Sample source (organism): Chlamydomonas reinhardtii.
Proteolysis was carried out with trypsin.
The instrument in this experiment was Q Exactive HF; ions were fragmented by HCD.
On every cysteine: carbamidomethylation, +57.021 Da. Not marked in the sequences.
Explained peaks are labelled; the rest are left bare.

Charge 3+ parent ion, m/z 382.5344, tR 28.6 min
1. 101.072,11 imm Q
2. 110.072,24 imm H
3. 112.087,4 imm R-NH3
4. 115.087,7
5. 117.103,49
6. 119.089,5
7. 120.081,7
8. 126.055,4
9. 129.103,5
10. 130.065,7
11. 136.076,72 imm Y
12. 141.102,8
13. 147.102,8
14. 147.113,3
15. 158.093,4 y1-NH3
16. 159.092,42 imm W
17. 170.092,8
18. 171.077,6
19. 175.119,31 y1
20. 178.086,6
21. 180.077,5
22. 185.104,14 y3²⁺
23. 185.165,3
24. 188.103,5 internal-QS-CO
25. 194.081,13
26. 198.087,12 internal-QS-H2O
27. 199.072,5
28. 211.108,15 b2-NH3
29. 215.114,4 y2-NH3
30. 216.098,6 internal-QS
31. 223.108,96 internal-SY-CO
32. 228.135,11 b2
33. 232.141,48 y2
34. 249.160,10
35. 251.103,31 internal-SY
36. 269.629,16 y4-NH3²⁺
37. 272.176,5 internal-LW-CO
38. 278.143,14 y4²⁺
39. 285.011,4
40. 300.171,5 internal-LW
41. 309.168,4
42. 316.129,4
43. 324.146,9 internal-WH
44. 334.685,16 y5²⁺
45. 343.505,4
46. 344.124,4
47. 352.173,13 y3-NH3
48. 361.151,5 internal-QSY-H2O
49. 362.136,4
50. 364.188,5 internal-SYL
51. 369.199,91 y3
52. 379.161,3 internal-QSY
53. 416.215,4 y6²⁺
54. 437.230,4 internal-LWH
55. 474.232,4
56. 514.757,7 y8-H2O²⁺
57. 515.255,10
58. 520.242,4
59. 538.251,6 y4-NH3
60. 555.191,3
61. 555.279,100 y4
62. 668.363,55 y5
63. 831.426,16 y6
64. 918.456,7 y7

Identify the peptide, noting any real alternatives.
VQSYLWHGR
Estimated confidence: 99%

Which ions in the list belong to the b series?
b2.